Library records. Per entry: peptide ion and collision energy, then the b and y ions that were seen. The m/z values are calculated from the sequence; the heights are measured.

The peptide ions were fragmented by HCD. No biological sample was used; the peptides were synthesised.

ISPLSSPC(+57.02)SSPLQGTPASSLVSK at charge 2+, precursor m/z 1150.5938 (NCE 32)
```
    147.1128 <60> <y1>
    201.1234 <70> <b2>
    234.1448 <260> <y2>
    298.1761 <380> <b3>
    333.2133 <170> <y3>
    411.2602 <130> <b4>
    446.2973 <70> <y4>
    498.2922 <30> <b5>
    533.3293 <130> <y5>
    585.3243 <120> <b6>
    620.3614 <190> <y6>
    642.8615 <20> <y13^2+>
    788.4512 <1000> <y8>
    858.4352 <670> <y17^2+>
    889.4989 <140> <y9>
    901.9513 <110> <y18^2+>
    929.4397 <30> <b9>
    946.5204 <530> <y10>
    1016.4717 <100> <b10>
    1050.5358 <710> <y21^2+>
    1074.5790 <180> <y11>
    1094.0518 <30> <y22^2+>
    1187.6631 <80> <y12>
    1226.6085 <50> <b12>
    1284.7158 <840> <y13>
    1354.6671 <30> <b13>
    1371.7478 <180> <y14>
    1458.7799 <160> <y15>
    1618.8105 <60> <y16>
    1715.8633 <380> <y17>
    1802.8953 <80> <y18>
```

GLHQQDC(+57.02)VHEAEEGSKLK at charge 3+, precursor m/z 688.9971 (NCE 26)
```
    147.1128 <296> <y1>
    260.1969 <259> <y2>
    308.1717 <926> <b3>
    436.2303 <333> <b4>
    532.3453 <222> <y5>
    538.2405 <741> <b9^2+>
    564.2889 <667> <b5>
    602.7618 <703> <b10^2+>
    638.2804 <370> <b11^2+>
    661.3879 <185> <y6>
    679.3158 <222> <b6>
    693.8377 <556> <y12^2+>
    702.8017 <296> <b12^2+>
    751.3512 <333> <y13^2+>
    767.3230 <222> <b13^2+>
    790.4305 <222> <y7>
    815.3805 <593> <y14^2+>
    839.3464 <333> <b7>
    861.4677 <556> <y8>
    879.4098 <1000> <y15^2+>
    903.3972 <370> <b16^2+>
    938.4149 <296> <b8>
    947.9392 <222> <y16^2+>
    959.9392 <407> <b17^2+>
    990.5102 <407> <y9>
    1075.4738 <74> <b9>
    1127.5691 <74> <y10>
```

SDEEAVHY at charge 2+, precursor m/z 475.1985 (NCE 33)
```
    182.0812 <180> <y1>
    203.0663 <460> <b2>
    245.1264 <20> <y4^2+>
    319.1401 <1000> <y2>
    332.1089 <70> <b3>
    418.2085 <160> <y3>
    461.1514 <10> <b4>
    489.2456 <260> <y4>
    618.2882 <200> <y5>
    747.3308 <230> <y6>
    862.3577 <80> <y7>
```

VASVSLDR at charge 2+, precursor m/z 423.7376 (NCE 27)
```
    171.1128 <330> <b2>
    175.1190 <80> <y1>
    258.1448 <70> <b3>
    290.1459 <10> <y2>
    403.2299 <50> <y3>
    490.2620 <420> <y4>
    589.3304 <140> <y5>
    676.3624 <1000> <y6>
    747.3995 <370> <y7>
```

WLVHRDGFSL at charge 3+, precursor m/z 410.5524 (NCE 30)
```
    110.0706 <90> <H immonium>
    132.1019 <1000> <y1>
    219.1339 <380> <y2>
    300.1707 <490> <b2>
    346.7032 <40> <b5^2+>
    404.2166 <30> <b6^2+>
    416.2090 <140> <y7^2+>
    432.7274 <320> <b7^2+>
    465.7432 <70> <y8^2+>
    506.2616 <270> <b8^2+>
    522.2853 <60> <y9^2+>
    549.7776 <220> <b9^2+>
    692.3991 <30> <b5>
    694.3519 <70> <y6>
    831.4108 <140> <y7>
    864.4475 <90> <b7>
    930.4792 <30> <y8>
    1011.5159 <50> <b8>
```

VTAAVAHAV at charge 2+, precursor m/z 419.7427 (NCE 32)
```
    118.0863 <30> <y1>
    189.1234 <40> <y2>
    201.1234 <450> <b2>
    248.6475 <20> <y5^2+>
    272.1605 <40> <b3>
    326.1823 <1000> <y3>
    343.1976 <100> <b4>
    361.2032 <20> <b8^2+>
    370.2085 <20> <y8^2+>
    397.2194 <530> <y4>
    496.2878 <300> <y5>
    567.3250 <470> <y6>
    638.3621 <530> <y7>
    721.3992 <40> <b8>
    739.4097 <270> <y8>
```

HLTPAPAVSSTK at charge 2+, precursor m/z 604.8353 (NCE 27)
```
    147.1128 <20> <y1>
    248.1605 <30> <y2>
    251.1503 <850> <b2>
    335.1925 <20> <y3>
    352.1979 <320> <b3>
    394.2267 <20> <b8^2+>
    422.2245 <50> <y4>
    429.2400 <30> <y9^2+>
    479.7638 <10> <y10^2+>
    520.2878 <20> <b5>
    521.2930 <30> <y5>
    688.3777 <20> <b7>
    689.3828 <110> <y7>
    760.4199 <30> <y8>
    787.4461 <30> <b8>
    857.4727 <750> <y9>
    958.5204 <1000> <y10>
    1062.5579 <20> <b11>
    1071.6045 <150> <y11>
```

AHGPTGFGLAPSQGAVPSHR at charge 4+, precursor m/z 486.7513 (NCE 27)
```
    175.1190 <30> <y1>
    209.1033 <10> <b2>
    248.6350 <170> <y4^2+>
    334.6612 <20> <b7^2+>
    345.8492 <110> <y10^3+>
    363.1775 <60> <b4>
    369.5282 <40> <y11^3+>
    399.2099 <40> <y3>
    419.7140 <80> <b9^2+>
    426.2278 <40> <y8^2+>
    455.2325 <30> <b10^2+>
    469.7438 <80> <y9^2+>
    496.2627 <610> <y4>
    518.2701 <1000> <y10^2+>
    521.2466 <140> <b6>
    553.7887 <370> <y11^2+>
    595.3311 <110> <y5>
    610.3307 <30> <y12^2+>
    638.8415 <60> <y13^2+>
    639.8149 <40> <b14^2+>
    666.3682 <50> <y6>
    668.3151 <90> <b7>
    723.3896 <210> <y7>
    725.3365 <470> <b8>
    838.4206 <260> <b9>
    851.4482 <60> <y8>
    909.4577 <120> <b10>
    938.4802 <100> <y9>
    1035.5330 <30> <y10>
```